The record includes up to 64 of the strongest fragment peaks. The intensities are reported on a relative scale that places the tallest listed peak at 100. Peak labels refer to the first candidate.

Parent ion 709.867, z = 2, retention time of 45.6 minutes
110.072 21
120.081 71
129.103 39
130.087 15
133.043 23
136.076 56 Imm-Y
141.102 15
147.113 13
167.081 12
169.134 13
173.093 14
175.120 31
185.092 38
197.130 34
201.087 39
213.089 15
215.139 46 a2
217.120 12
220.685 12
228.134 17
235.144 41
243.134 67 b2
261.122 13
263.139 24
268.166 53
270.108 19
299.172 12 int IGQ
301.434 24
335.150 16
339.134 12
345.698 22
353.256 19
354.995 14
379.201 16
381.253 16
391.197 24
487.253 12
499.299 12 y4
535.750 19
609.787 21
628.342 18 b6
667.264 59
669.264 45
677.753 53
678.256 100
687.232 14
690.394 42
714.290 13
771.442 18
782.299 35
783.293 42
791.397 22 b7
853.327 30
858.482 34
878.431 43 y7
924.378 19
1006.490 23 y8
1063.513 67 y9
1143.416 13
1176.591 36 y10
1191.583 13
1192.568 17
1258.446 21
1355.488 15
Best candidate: IEIGQSYENRPL, confident, 99%
Mods: none; Monoisotopic mass: 1417.7201 Da; Matched intensity: 23%; Bond coverage: 7 of 11; Protein match: Carboxypeptidase A1 (cpa1, Q4VBJ2); Location: 146-157; Taxon: Danio rerio

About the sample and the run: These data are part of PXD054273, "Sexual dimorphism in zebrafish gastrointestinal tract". Biological source: Danio rerio. Conditions of this sample: material: gastrointestinal tract. Protein cleavage by trypsin. The spectra come from Q Exactive HF, and fragmentation was by HCD.